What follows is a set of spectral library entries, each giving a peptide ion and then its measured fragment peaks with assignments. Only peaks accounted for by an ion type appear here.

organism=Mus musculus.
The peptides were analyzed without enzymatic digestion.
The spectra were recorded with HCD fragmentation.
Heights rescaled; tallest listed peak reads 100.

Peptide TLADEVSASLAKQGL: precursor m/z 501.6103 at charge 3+
101.072 10 imm Q
102.056 7 imm E
131.082 9 int. SA-CO
132.102 11 y1
141.066 6 int. SA-H2O
159.077 10 int. SA
173.129 23 int. SL-CO
187.072 14 int. AD
187.145 100 a2
189.124 6 y2
200.140 22 int. AK
201.124 14 int. SL
215.140 34 b2
245.077 12 int. DE
299.172 14 y3-H2O
300.156 8 y3-NH3
315.204 7 y6++
316.115 24 int. ADE
317.183 15 y3
328.199 10 int. AKQ
401.205 8 b4
415.184 6 int. ADEV
445.278 26 y4
512.237 9 b5-H2O
516.316 73 y5
530.247 13 b5
611.305 7 b6-H2O
629.316 9 b6
629.400 20 y6
698.337 9 b7-H2O
716.432 25 y7
787.469 8 y8
874.501 10 y9
ID confidence: secure, 99%

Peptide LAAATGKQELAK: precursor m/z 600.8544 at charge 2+
102.056 14 imm E
129.103 81 y1-H2O
130.087 22 y1-NH3
143.082 13 int. AA
147.113 40 y1
157.134 61 a2
159.077 13 int. TG
185.129 97 b2
218.151 28 y2
244.130 17 int. AAT
256.166 63 b3
299.209 11 a4
327.203 14 b4
331.235 10 y3
437.755 20 y8++
473.273 36 y9++
499.785 10 y10-H2O++
508.792 100 y10++
544.310 66 y11++
588.336 10 y5
591.847 19 precursor-H2O++
773.453 38 y7
870.470 25 b9
874.501 50 y8
945.538 38 y9
1016.576 47 y10
ID confidence: secure, 99%

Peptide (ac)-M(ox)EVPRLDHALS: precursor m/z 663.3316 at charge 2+
102.056 30 imm E
104.054 29 imm M
106.051 13 y1
110.072 67 imm H
190.054 100 b1
201.124 30 y2-H2O
219.135 11 y2
255.098 10 b2-CH4SO
319.097 25 b2
390.171 18 a3
418.166 7 b3
518.750 96 b8++
554.268 68 b9++
610.810 11 b10++
631.332 16 precursor-CH4SO++
835.435 13 b7-CH4SO
899.432 30 b7
908.498 29 y8
1036.491 7 b8
ID confidence: secure, 99%

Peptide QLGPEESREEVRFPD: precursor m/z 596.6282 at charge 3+
101.072 9 a1
102.056 10 imm E
120.081 18 imm F
214.156 34 a2
224.140 13 b2-H2O
225.124 17 b2-NH3
231.098 12 y2
242.151 9 b2
284.125 7 int. GPE
497.237 37 y12+++
516.244 8 y13+++
567.782 30 y9++
590.622 90 precursor-H2O+++
623.298 5 y10-H2O++
632.304 23 y10++
633.337 7 y5
687.820 15 y11-H2O++
696.825 25 y11++
745.352 22 y12++
773.862 100 y13++
830.404 9 y14++
ID confidence: secure, 99%